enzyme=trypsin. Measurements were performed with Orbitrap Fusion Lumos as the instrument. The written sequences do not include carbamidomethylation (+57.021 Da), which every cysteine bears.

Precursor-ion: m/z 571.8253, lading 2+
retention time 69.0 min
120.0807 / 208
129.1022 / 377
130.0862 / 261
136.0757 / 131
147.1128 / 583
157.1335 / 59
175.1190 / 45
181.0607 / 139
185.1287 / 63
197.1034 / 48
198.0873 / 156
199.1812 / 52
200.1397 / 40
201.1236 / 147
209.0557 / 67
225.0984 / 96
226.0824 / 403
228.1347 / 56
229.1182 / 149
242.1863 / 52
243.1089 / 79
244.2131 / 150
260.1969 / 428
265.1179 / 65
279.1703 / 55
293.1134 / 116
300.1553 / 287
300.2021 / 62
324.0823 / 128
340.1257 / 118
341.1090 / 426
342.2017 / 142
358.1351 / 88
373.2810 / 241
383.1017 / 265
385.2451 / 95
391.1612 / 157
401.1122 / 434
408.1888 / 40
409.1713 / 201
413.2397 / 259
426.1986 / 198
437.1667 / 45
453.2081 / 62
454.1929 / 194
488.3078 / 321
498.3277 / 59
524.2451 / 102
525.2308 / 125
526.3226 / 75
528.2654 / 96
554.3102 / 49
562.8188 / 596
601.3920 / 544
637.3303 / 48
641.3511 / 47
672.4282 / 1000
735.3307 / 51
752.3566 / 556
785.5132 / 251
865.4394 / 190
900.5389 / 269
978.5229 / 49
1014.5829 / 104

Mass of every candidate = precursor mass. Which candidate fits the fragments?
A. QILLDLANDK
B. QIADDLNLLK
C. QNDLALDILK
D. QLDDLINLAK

The answer is C, QNDLALDILK. The number of matched b and y ions is 2 for A, 4 for B, 11 for C and 2 for D.

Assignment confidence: very high
Peak annotations:
ion	m/z
y(1)	147.1128
y(2)	260.1969
y(3)	373.2810
y(4)	488.3078
y(5)	601.3920
y(6)	672.4282
y(7)	785.5132
y(8)	900.5389
y(9)	1014.5829
b(2)	243.1089
b(3)	358.1351
y(1)-H2O	129.1022
y(1)-NH3	130.0862
y(2)-H2O	242.1863
b(2)-H2O	225.0984
b(2)-NH3	226.0824
b(3)-H2O	340.1257
b(3)-NH3	341.1090
b(4)-H2O	453.2081
b(4)-NH3	454.1929
b(5)-H2O	524.2451
b(5)-NH3	525.2308
b(6)-H2O	637.3303
b(7)-H2O	752.3566
b(8)-H2O	865.4394
b(9)-H2O	978.5229
parent-H2O 2+	562.8188
internal LA-CO	157.1335
internal LA	185.1287
internal DL-CO	201.1236
internal DL	229.1182
internal DLA	300.1553
internal LDI	342.2017
internal DLAL	413.2397